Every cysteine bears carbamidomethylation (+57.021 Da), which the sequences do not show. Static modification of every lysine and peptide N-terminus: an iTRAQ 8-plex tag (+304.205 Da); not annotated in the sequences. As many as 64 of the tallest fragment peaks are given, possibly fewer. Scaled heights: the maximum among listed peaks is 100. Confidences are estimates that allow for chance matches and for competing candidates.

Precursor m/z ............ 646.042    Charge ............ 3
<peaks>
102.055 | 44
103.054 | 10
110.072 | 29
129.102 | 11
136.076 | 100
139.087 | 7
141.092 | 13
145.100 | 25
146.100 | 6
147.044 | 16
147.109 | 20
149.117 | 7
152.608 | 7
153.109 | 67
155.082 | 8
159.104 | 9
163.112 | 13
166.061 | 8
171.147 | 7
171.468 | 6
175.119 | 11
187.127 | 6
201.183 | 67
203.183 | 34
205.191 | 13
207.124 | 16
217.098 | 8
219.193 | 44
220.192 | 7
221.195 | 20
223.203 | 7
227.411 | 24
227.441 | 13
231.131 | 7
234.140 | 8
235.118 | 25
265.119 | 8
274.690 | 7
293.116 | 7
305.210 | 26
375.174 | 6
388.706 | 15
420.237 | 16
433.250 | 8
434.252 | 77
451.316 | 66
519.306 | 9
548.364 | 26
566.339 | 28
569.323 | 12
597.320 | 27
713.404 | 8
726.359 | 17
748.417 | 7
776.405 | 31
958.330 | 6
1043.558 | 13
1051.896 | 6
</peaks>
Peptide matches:
- DVQEIATVVEPK [90%]
Modified residues: only the fixed ones
Calculated monoisotopic mass: 1935.1138 Da
Share of listed intensity explained: 21%
Bonds covered: 5 of 11
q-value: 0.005
Measured neutral mass: 1935.104 Da
Order not fixed by the main ion series: Q3-E4, I5-E10
Marked peaks:
  451.316 y(1)
  102.055 imm. E
  776.405 b(4)
  548.364 y(2)
  305.210 intact tag
  420.237 b(1)
  1043.558 b(7)-H2O
  519.306 b(2)
  274.690 y(2)²⁺

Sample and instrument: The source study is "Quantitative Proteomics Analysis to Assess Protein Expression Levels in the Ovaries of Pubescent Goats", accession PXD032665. Biological source: Capra hircus. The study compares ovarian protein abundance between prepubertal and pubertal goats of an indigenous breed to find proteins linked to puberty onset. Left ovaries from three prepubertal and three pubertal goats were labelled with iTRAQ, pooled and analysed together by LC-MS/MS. Conditions of this sample: strain: Anhui white goat; material: ovary; itraq mix: prepubertal and pubertal ovaries. The proteins had been digested by trypsin. Measured on Q Exactive HF.